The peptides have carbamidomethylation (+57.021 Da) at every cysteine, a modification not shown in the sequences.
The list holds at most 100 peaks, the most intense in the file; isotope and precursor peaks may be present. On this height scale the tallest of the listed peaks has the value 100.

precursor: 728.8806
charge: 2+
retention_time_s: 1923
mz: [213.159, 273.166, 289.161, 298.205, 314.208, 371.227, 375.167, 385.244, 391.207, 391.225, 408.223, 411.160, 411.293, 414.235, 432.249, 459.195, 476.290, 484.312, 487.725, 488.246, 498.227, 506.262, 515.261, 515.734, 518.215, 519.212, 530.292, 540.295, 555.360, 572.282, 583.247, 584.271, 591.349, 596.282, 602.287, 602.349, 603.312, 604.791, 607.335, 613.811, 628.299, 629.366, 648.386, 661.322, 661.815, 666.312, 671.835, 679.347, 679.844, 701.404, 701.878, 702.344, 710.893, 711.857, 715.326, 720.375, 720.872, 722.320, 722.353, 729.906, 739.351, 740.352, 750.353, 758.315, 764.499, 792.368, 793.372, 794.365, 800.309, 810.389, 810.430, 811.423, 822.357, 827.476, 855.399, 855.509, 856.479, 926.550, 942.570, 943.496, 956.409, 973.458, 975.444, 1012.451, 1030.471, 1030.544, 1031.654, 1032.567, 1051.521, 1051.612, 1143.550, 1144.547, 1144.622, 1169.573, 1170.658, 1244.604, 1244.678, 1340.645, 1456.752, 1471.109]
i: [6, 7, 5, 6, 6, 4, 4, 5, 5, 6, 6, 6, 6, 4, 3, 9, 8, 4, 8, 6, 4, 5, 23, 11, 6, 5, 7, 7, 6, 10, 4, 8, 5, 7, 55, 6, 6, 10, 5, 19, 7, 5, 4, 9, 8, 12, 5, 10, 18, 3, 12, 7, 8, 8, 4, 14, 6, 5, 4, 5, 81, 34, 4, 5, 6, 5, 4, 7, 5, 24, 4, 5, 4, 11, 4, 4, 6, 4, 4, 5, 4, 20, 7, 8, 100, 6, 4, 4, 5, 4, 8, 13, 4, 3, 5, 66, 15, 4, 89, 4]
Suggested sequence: VLTLGYAHSPENR, probability 99%
Mods: none | Elemental formula: C64H101N19O20 | Mass error: -0.3 ppm | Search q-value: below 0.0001 | Measured neutral mass: 1455.747 Da
Assignments:
- b2, 213.159
- y2, 289.161
- b3, 314.208
- internal LTLG, 385.244
- b5, 484.312
- y4-NH3, 498.227
- y4, 515.261
- y9++, 515.734
- y10++, 572.282
- y5-H2O, 584.271
- y5, 602.287
- y11-H2O++, 613.811
- b6-H2O, 629.366
- y12++, 679.347
- precursor-NH3++, 720.375
- precursor-NH3++ isotope, 720.872
- y6-NH3, 722.320
- y6, 739.351
- y6 isotope, 740.352
- y7-H2O, 792.368
- y7-H2O isotope, 793.372
- y7, 810.389
- y8-NH3, 956.409
- y8, 973.458
- y9-H2O, 1012.451
- y9, 1030.471
- y10, 1143.550
- y11, 1244.604
- y12-NH3, 1340.645
- precursor, 1456.752

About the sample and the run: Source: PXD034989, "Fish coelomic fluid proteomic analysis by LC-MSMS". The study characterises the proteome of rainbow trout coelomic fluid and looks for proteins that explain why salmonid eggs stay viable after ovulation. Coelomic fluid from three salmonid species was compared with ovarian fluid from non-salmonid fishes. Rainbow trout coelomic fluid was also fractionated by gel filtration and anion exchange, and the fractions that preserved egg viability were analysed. The sample was digested using trypsin. The data come from timsTOF Pro.